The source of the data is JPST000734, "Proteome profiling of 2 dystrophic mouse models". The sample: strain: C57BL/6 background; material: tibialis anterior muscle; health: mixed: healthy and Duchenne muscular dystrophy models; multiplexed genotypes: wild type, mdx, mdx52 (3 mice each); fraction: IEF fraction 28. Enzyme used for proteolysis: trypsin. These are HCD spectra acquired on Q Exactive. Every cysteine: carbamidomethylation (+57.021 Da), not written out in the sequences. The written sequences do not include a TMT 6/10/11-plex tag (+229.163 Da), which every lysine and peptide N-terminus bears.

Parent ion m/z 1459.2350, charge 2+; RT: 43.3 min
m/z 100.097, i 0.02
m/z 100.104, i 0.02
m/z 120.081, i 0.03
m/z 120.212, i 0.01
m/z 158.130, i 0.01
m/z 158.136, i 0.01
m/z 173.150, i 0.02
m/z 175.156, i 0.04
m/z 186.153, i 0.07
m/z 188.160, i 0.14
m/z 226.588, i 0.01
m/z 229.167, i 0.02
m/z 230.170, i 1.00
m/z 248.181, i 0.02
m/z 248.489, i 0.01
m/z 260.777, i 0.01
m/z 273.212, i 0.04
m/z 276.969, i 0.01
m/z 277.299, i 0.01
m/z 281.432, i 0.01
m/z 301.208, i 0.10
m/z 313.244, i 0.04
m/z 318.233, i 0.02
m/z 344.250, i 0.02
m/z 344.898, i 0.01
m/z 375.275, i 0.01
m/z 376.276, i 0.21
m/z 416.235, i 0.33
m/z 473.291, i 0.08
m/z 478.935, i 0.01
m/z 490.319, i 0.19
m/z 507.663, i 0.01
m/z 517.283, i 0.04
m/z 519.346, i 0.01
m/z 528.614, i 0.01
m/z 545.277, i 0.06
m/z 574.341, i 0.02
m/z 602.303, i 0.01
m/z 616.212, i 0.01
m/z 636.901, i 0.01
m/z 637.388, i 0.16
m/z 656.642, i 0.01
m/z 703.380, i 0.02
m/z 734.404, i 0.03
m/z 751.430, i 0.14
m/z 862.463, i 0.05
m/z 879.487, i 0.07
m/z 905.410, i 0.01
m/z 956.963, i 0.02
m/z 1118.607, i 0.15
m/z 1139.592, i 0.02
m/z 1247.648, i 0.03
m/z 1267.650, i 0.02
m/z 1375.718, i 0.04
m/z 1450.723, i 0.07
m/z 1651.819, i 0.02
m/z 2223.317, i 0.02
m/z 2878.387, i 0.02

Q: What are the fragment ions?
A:
ion	m/z
y1	376.276
y2	490.319
y3	637.388
y4	751.430
y5	879.487
b1	301.208
b2	416.235
b3	545.277
b6	1118.607
b7	1247.648
b8	1375.718
b10	1651.819
y2-NH3	473.291
y4-NH3	734.404
y5-NH3	862.463
a1	273.212
a3	517.283
precursor-NH3++	1450.723
internal TKD	574.341
internal DETK	703.380
imm. F	120.081
cleaved tag	230.170

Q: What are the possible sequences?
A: ADETKDEQFEQCVQNFNK
P(correct): 99%
Alternative assignments: none close